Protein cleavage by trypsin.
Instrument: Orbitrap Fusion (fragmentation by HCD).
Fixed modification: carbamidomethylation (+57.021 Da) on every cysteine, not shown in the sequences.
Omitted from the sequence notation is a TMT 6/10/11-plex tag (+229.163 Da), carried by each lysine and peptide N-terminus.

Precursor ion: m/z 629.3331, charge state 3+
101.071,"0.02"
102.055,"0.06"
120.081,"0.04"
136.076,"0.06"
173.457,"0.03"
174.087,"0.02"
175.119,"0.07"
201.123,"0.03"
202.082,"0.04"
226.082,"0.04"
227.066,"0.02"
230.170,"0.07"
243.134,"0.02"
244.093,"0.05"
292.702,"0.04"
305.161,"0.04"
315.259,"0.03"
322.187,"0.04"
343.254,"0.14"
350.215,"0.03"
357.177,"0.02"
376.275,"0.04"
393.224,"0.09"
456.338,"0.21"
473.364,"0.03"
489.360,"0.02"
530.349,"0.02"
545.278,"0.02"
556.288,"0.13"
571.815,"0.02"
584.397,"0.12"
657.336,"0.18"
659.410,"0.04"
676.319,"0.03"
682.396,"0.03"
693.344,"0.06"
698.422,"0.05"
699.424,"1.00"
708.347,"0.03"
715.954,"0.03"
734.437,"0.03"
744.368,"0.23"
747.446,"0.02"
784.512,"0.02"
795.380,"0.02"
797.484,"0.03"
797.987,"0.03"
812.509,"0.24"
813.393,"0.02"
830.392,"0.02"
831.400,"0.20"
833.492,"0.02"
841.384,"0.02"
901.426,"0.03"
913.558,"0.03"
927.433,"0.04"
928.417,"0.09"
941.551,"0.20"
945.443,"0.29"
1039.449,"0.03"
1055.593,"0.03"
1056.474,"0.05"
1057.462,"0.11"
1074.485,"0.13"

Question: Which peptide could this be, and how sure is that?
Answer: IIQDLENSSTYAFR - confident

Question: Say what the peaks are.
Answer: 101.071 = imm(Q) | 102.055 = imm(E) | 120.081 = imm(F) | 136.076 = imm(Y) | 174.087 = int. NS-CO | 175.119 = y1 | 202.082 = int. NS | 230.170 = intact tag | 243.134 = int. LE | 244.093 = int. QD | 305.161 = y2-NH3 | 315.259 = a1 | 322.187 = y2 | 343.254 = b1 | 357.177 = int. IQD | 393.224 = y3 | 456.338 = b2 | 556.288 = y4 | 584.397 = b3 | 657.336 = y5 | 682.396 = b4-NH3 | 699.424 = b4 | 744.368 = y6 | 784.512 = a5 | 812.509 = b5 | 813.393 = y7-H2O | 831.400 = y7 | 913.558 = a6 | 927.433 = y8-H2O | 928.417 = y8-NH3 | 941.551 = b6 | 945.443 = y8 | 1055.593 = b7 | 1056.474 = y9-H2O | 1057.462 = y9-NH3 | 1074.485 = y9

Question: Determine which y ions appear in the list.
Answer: y1, y2, y3, y4, y5, y6, y7, y8 and y9.